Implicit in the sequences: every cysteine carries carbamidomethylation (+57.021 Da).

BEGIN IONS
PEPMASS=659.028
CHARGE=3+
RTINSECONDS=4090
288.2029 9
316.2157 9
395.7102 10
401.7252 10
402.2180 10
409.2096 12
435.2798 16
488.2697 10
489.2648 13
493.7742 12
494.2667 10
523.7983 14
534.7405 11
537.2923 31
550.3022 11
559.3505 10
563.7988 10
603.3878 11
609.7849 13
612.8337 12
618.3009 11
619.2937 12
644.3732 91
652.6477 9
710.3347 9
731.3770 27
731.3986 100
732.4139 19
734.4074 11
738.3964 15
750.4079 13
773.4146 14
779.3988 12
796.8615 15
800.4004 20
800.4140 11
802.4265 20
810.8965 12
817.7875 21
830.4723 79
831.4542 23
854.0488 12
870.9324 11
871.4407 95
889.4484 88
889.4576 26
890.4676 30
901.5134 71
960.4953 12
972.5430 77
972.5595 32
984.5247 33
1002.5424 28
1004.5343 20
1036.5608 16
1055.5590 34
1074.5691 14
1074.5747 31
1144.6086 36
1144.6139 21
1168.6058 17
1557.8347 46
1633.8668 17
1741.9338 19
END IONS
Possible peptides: {"GFRGEALASIAAVSQVELR via the M+1 peak": "40%"}
Measured neutral mass: 1974.062 Da (M+1 peak)
What each peak is: 288.2029 y2, 537.2923 b11^2, 563.7988 b12-H2O^2, 618.3009 b6, 644.3732 y5, 731.3770 b7, 731.3986 y6, 802.4265 b8, 830.4723 y7, 871.4407 b9-H2O, 889.4484 b9, 901.5134 y8, 972.5430 y9, 984.5247 b10-H2O, 1002.5424 b10, 1055.5590 b11-H2O, 1144.6086 b12, 1557.8347 b16

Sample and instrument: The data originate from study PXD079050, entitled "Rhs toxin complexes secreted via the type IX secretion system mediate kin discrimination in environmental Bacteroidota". Sampled organism(s): Chryseobacterium nematophagum. Sample conditions: material: culture supernatant (secreted proteins); time: overnight culture; extract: TCA precipitation. enzyme=trypsin. MS used: timsTOF HT.